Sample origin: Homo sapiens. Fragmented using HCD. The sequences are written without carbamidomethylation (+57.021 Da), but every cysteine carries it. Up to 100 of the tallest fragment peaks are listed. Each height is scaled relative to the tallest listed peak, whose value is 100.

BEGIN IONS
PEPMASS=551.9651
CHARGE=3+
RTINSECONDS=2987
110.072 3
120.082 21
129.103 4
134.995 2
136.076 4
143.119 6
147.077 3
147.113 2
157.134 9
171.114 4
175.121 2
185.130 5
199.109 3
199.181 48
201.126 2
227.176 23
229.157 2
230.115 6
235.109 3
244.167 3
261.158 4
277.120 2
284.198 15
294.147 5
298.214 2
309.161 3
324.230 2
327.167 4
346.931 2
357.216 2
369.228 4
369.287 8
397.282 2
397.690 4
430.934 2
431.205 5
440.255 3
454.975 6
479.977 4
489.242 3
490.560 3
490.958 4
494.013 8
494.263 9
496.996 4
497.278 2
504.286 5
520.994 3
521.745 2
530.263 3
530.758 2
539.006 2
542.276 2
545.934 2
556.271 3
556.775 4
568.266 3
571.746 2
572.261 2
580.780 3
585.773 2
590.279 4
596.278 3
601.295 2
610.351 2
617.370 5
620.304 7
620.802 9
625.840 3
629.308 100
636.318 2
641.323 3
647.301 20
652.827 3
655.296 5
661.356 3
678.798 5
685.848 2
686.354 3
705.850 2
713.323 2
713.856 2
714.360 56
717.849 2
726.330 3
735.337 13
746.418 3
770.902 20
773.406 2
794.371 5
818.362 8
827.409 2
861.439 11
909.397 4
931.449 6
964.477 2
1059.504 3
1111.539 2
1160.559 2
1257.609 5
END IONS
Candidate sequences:
1) ILGIPTQLYSHHFQ (very strong, 99%)
Formula: C78H116N20O20
Share of listed intensity explained: 63%
Backbone bonds with an ion: 13 of 13
From protein: Pre-mRNA-processing factor 39 (PRPF39, Q86UA1)
Species: Homo sapiens
Measured neutral mass: 1652.873 Da
What each peak is: 110.072 [immonium H], 120.082 [immonium F], 136.076 [immonium Y], 143.119 [int(LG-CO)], 147.077 [y(1)+], 171.114 [int(LG)], 199.109 [int(PT)], 199.181 [a(2)+], 227.176 [b(2)+], 230.115 [int(TQ)], 277.120 [y(2)-NH3+], 284.198 [b(3)+], 294.147 [y(2)+], 327.167 [int(PTQ)], 369.287 [a(4)+], 397.282 [b(4)+], 431.205 [y(3)+], 440.255 [int(IPTQ)], 521.745 [y(8)-NH3++], 568.266 [y(4)+], 580.780 [y(9)++], 620.304 [y(10)-H2O++], 620.802 [y(10)-H2O++ isotope], 629.308 [y(10)++], 655.296 [y(5)+], 685.848 [y(11)++], 686.354 [y(11)++ isotope], 705.850 [y(12)-NH3++], 714.360 [y(12)++], 770.902 [y(13)++], 818.362 [y(6)+], 931.449 [y(7)+], 1059.504 [y(8)+], 1160.559 [y(9)+], 1257.609 [y(10)+]